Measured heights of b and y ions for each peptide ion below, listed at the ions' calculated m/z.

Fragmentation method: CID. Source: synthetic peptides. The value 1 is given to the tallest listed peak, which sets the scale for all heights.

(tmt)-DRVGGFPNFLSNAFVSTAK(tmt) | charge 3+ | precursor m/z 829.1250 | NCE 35
345.197; 0.04 b1
376.276; 0.25 y1
447.313; 0.17 y2
476.787; 0.01 y7++
479.769; 0.01 b7++
501.298; 0.02 b2
536.790; 0.10 b8++
548.361; 0.20 y3
577.324; 0.02 y9++
600.367; 0.03 b3
610.325; 0.18 b9++
635.393; 0.74 y4
657.388; 0.02 b4
666.867; 0.23 b10++
707.401; 0.02 y11++
710.383; 0.16 b11++
714.410; 0.06 b5
734.461; 0.80 y5
767.404; 0.53 b12++
802.923; 0.98 b13++
812.948; 0.08 y13++
861.478; 0.09 b6
876.457; 1.00 b14++
881.529; 0.36 y6
886.483; 0.02 y14++
914.993; 0.02 y15++
925.991; 0.81 b15++
943.504; 0.02 y16++
952.567; 0.11 y7
958.531; 0.02 b7
969.507; 0.24 b16++
993.038; 0.03 y17++
1020.031; 0.11 b17++
1055.550; 0.10 b18++
1066.609; 0.07 y8
1071.089; 0.10 y18++
1072.574; 0.09 b8
1153.641; 0.13 y9
1219.642; 0.03 b9
1266.725; 0.03 y10
1332.726; 0.02 b10
1419.758; 0.01 b11
1533.801; 0.01 b12
1604.838; 0.02 b13

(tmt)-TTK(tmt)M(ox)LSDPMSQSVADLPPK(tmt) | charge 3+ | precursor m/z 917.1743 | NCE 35
285.694; 0.02 y3++
331.218; 0.01 b1
376.276; 0.27 y1
468.783; 0.01 b4++
473.328; 0.08 y2
568.841; 0.03 b6++
570.381; 0.66 y3
626.355; 0.46 b7++
674.881; 0.02 b8++
683.465; 0.23 y4
701.384; 0.01 y11++
740.401; 0.07 b9++
749.910; 0.02 y12++
783.917; 0.06 b10++
789.523; 0.02 b3
798.492; 0.10 y5
807.424; 0.03 y13++
847.947; 0.07 b11++
850.940; 0.05 y14++
869.529; 0.24 y6
891.463; 0.16 b12++
940.997; 0.17 b13++
968.598; 0.05 y7
976.515; 0.17 b14++
981.000; 0.01 y16++
1034.029; 0.76 b15++
1049.643; 0.02 b5
1055.630; 0.05 y8
1090.571; 1.00 b16++
1136.675; 0.02 b6
1139.097; 0.01 b17++
1159.629; 0.01 y17++
1183.688; 0.01 y9
1187.624; 0.05 b18++
1251.702; 0.12 b7
1270.720; 0.02 y10
1479.795; 0.02 b9
1498.814; 0.09 y12

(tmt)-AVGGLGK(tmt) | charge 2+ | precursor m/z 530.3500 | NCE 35
301.207; 0.69 b1
302.205; 0.04 y4++
330.716; 0.01 y5++
376.276; 0.55 y1
380.250; 0.01 y6++
400.276; 0.63 b2
433.297; 0.45 y2
457.297; 0.20 b3
514.319; 0.24 b4
546.381; 0.09 y3
603.403; 0.31 y4
627.403; 0.23 b5
660.424; 1.00 y5
684.424; 0.16 b6
759.493; 0.75 y6

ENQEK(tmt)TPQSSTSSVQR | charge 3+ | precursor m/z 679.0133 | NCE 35
244.093; 0.02 b2
245.143; 0.01 y4++
303.178; 0.03 y2
339.182; 0.01 y6++
372.151; 0.01 b3
402.246; 0.04 y3
426.215; 0.01 y8++
429.730; 0.07 b5++
480.253; 0.15 b6++
489.278; 0.09 y4
490.244; 0.03 y9++
501.194; 0.07 b4
528.780; 0.05 b7++
538.770; 1.00 y10++
576.310; 0.17 y5
589.294; 0.10 y11++
592.809; 0.09 b8++
636.325; 0.13 b9++
730.365; 0.04 b11++
764.390; 0.16 y7
767.923; 0.16 y12++
773.881; 0.04 b12++
817.397; 0.03 b13++
832.444; 0.18 y13++
851.422; 0.27 y8
858.452; 0.03 b5
896.474; 0.03 y14++
959.500; 0.21 b6
979.480; 0.03 y9
1056.552; 0.01 b7
1076.533; 0.36 y10
1177.581; 0.03 y11
1184.611; 0.02 b8

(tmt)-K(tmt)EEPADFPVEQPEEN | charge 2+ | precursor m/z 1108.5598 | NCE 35
488.199; 0.15 y4
587.428; 0.05 b1
616.257; 0.03 y5
638.353; 0.09 b7++
686.879; 0.08 b8++
716.471; 0.08 b2
736.414; 0.11 b9++
745.300; 0.01 y6
800.935; 0.26 b10++
844.368; 0.02 y7
845.513; 0.23 b3
864.964; 0.88 b11++
913.490; 0.02 b12++
941.421; 0.15 y8
942.566; 0.05 b4
978.012; 0.13 b13++
1013.603; 0.09 b5
1042.533; 0.35 b14++
1088.490; 0.25 y9
1128.630; 1.00 b6
1274.554; 0.03 y11
1275.698; 0.45 b7
1371.606; 0.06 y12
1372.751; 0.04 b8
1471.820; 0.16 b9
1500.649; 0.01 y13
1600.862; 0.22 b10
1728.921; 0.30 b11

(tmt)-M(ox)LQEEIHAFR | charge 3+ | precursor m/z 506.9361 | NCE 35
265.645; 0.50 y4++
322.187; 0.50 y2
377.206; 0.29 b1
386.709; 0.14 y6++
393.224; 0.71 y3
490.290; 0.29 b2
530.283; 1.00 y4
563.792; 0.29 b7++
599.310; 0.14 b8++
618.348; 0.29 b3
643.367; 0.36 y5
747.391; 0.21 b4
772.410; 0.14 y6
876.433; 0.50 b5
901.453; 0.14 y7
989.518; 0.21 b6

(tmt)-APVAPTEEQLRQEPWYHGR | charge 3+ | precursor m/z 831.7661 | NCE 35
301.207; 0.19 b1
369.199; 0.03 y3
398.260; 0.01 b2
497.328; 0.08 b3
532.263; 0.03 y4
568.366; 0.16 b4
614.802; 0.01 y9++
671.344; 0.03 y10++
711.401; 0.05 b11++
718.342; 0.03 y5
735.373; 0.11 y11++
766.466; 0.03 b6
775.430; 0.06 b12++
799.895; 1.00 y12++
815.395; 0.33 y6
839.952; 0.09 b13++
864.416; 0.01 y13++
895.509; 0.10 b7
914.940; 0.01 y14++
944.437; 0.03 y7
963.466; 0.08 y15++
981.518; 0.06 b15++
998.985; 0.10 y16++
1024.551; 0.09 b8
1048.519; 0.06 y17++
1063.049; 0.06 b16++
1072.496; 0.05 y8
1097.045; 0.65 y18++
1131.579; 0.03 b17++
1152.610; 0.03 b9
1160.090; 0.14 b18++
1265.694; 0.01 b10

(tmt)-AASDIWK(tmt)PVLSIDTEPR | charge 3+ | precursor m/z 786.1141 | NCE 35
272.172; 0.40 y2
301.207; 0.05 b1
372.244; 0.03 b2
459.276; 0.03 b3
502.262; 0.65 y4
515.282; 0.02 y9++
563.809; 0.01 y10++
574.303; 0.64 b4
615.866; 0.81 b7++
617.289; 0.04 y5
664.392; 0.04 b8++
687.387; 0.13 b5
713.927; 0.15 b9++
730.373; 0.03 y6
742.438; 0.15 y11++
770.469; 0.28 b10++
813.985; 0.10 b11++
817.405; 0.10 y7
835.477; 0.11 y12++
870.527; 0.06 b12++
873.467; 0.08 b6
892.019; 0.53 y13++
928.040; 1.00 b13++
930.489; 0.11 y8
949.533; 0.03 y14++
978.564; 0.07 b14++
993.049; 0.06 y15++
1028.568; 0.15 y16++
1029.557; 0.11 y9
1043.085; 0.65 b15++
1091.612; 0.07 b16++
1126.610; 0.55 y10
1230.725; 0.09 b7
1483.868; 0.02 y11
1626.962; 0.01 b11

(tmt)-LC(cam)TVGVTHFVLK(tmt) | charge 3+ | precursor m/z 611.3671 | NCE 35
343.254; 0.03 b1
376.276; 0.44 y1
436.781; 0.32 y5++
487.305; 0.10 y6++
489.360; 0.92 y2
503.285; 0.02 b2
536.839; 0.03 y7++
549.302; 0.98 b8++
565.350; 0.04 y8++
588.428; 1.00 y3
604.333; 0.03 b3
622.837; 0.86 b9++
665.408; 0.02 y10++
672.371; 0.60 b10++
703.401; 0.09 b4
728.913; 0.34 b11++
735.497; 0.76 y4
745.424; 0.04 y11++
760.422; 0.12 b5
859.491; 0.25 b6
872.556; 0.08 y5
960.539; 0.47 b7
973.603; 0.03 y6
1097.598; 0.02 b8

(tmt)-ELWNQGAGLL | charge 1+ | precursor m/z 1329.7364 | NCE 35
472.297; 0.09 b2
658.376; 0.17 b3
772.419; 0.23 b4
858.447; 0.02 y8
900.478; 0.41 b5
957.499; 0.27 b6
971.531; 0.02 y9
1028.536; 0.49 b7
1085.558; 0.46 b8
1198.642; 1.00 b9

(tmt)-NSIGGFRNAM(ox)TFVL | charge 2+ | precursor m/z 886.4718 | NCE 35
431.245; 0.11 b2
544.329; 0.22 b3
697.856; 0.22 b11++
771.390; 0.78 b12++
820.924; 1.00 b13++
1228.614; 0.11 y11

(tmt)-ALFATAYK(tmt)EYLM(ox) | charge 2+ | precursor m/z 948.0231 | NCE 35
301.207; 0.05 b1
414.291; 0.11 b2
561.360; 0.13 b3
632.397; 0.11 b4
662.905; 0.13 b8++
727.426; 0.30 b9++
733.445; 0.10 b5
804.482; 0.11 b6
808.958; 0.64 b10++
865.500; 1.00 b11++
928.501; 0.05 y5
967.545; 0.06 b7
1091.564; 0.08 y6
1162.602; 0.06 y7
1263.649; 0.08 y8
1324.803; 0.03 b8
1334.686; 0.08 y9
1453.846; 0.02 b9
1481.755; 0.06 y10
1594.839; 0.03 y11
1616.909; 0.01 b10

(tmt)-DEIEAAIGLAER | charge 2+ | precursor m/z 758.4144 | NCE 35
304.162; 0.02 y2
329.698; 0.04 y6++
345.197; 0.55 b1
375.199; 0.20 y3
400.735; 0.04 y8++
474.240; 0.82 b2
488.283; 0.08 y4
545.304; 0.33 y5
586.320; 0.02 y11++
587.324; 0.45 b3
658.388; 0.27 y6
716.366; 0.96 b4
729.425; 0.33 y7
787.404; 0.53 b5
800.462; 0.80 y8
858.441; 1.00 b6
929.505; 0.59 y9
971.525; 0.55 b7
1028.546; 0.49 b8
1042.589; 0.69 y10
1141.630; 0.31 b9
1171.632; 0.45 y11
1212.667; 0.14 b10
1341.710; 0.24 b11